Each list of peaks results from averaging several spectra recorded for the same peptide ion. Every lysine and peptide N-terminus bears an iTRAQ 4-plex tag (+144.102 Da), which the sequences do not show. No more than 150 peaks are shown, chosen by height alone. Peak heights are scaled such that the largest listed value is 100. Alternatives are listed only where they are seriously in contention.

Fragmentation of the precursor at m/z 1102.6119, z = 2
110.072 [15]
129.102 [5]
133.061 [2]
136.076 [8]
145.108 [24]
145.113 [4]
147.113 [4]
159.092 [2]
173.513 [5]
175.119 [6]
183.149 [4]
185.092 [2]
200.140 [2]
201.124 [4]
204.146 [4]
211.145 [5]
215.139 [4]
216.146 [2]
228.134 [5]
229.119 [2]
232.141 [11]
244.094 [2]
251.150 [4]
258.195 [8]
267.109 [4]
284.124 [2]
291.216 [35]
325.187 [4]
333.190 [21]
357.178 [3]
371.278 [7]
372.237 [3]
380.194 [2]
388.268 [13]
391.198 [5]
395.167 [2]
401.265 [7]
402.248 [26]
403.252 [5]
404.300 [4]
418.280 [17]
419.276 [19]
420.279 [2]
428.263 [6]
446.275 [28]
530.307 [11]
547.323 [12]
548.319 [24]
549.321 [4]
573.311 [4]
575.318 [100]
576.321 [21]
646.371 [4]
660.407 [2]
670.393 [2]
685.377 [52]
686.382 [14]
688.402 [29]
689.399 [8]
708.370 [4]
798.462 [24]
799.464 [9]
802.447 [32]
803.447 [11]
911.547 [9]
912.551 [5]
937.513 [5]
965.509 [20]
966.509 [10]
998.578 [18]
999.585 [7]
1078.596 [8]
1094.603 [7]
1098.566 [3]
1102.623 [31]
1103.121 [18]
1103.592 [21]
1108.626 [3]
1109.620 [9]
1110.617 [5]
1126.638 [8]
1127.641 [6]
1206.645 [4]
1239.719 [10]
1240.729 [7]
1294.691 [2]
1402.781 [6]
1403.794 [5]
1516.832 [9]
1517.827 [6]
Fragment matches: y1 +K (291.22), y2 +Q (419.28), y3 +E (548.32), y4 +H (685.38), y5 +L (798.46), y6 +L (911.55), y7 +S (998.58), y8 +Q (1126.64), y9 +L (1239.72), y10 +Y (1402.78), y11 +N (1516.83), b1 +S (232.14), b2 +T (333.19), b3 +L (446.28), b4 +E (575.32), b5 +I (688.40), b6 +N (802.45), b7 +Y (965.51), b8 +L (1078.60), b9 +Q (1206.65), y2-H2O (401.27), y2-NH3 (402.25), y3-H2O (530.31), y8-H2O (1108.63), y8-NH3 (1109.62), b3-H2O (428.26), b5-H2O (670.39), a1 (204.15), a3 (418.28), a4 (547.32), a5 (660.41), a7 (937.51), prec++ (1102.62), int IN-CO (200.14), int SL (201.12), int TL (215.14), int IN (228.13), int LH (251.15), int HE (267.11), int EIN (357.18), int LHE (380.19), int INY (391.20), int HEQ (395.17), imm. H (110.07), imm. Y (136.08), cleaved tag (145.11), y2-NH3 iso1 (403.25), y2 iso1 (420.28), y3 iso1 (549.32), b4 iso1 (576.32), y4 iso1 (686.38), b5 iso1 (689.40), y5 iso1 (799.46), b6 iso1 (803.45), y6 iso1 (912.55), b7 iso1 (966.51), y7 iso1 (999.59), prec++ iso1 (1103.12), y8-NH3 iso1 (1110.62), y8 iso1 (1127.64), y9 iso1 (1240.73), y10 iso1 (1403.79), y11 iso1 (1517.83)
Candidates, best first:
* STLEINYLQSLLHEQK (prob. 99%)
Chemical formula: C93[13C]6H162N24[15N]2O30
Backbone bonds with an ion: 15 of 15
From protein: Ubiquitin carboxyl-terminal hydrolase UCH54 (UCH54, Q8IIJ6)
Residues: 401-416
Taxon: Plasmodium falciparum

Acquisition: The origin of the sample is Plasmodium falciparum. The data were collected using HCD fragmentation.